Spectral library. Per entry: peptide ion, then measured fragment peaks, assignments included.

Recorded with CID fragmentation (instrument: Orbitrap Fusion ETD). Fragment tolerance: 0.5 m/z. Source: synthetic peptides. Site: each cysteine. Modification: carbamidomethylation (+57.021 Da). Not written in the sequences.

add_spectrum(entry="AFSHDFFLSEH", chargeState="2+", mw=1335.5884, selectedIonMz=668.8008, msms=[(372.08,189,"y3"),(419.78,95),(443.14,90,"b4"),(485.16,140,"y4"),(516.36,462,"y8++"),(550.74,189),(555.19,87),(558.25,186,"b5"),(559.84,956,"y9++"),(581.98,105),(583.09,187),(583.96,81),(595.57,83),(606.63,88),(623.34,88),(625.38,95),(632.26,250,"y5"),(633.22,232),(635.39,90),(636.54,133),(638.22,84),(640.60,353),(641.45,114),(644.49,90),(645.56,102),(646.36,133),(647.31,111),(650.06,572),(651.09,581),(652.28,164),(653.32,96),(656.66,138),(657.41,157),(659.66,1000,"precursor-H2O++"),(660.30,326),(662.47,91),(679.26,79),(705.26,104,"b6"),(722.41,79),(779.36,321,"y6"),(780.34,90,"y6 isotope"),(832.49,95),(838.29,138),(839.34,90),(842.23,152),(843.30,82),(852.31,164,"b7"),(853.49,128),(881.54,81),(888.73,100),(894.37,413,"y7"),(895.33,118,"y7 isotope"),(909.58,116),(965.37,371,"b8"),(966.36,126,"b8 isotope"),(989.37,118),(1031.42,86,"y8"),(1052.55,126,"b9"),(1092.40,85),(1118.42,239,"y9"),(1163.40,253,"b10-H2O"),(1164.46,100,"b10-H2O isotope"),(1181.48,375,"b10"),(1182.45,132,"b10 isotope")])
Confidence: confident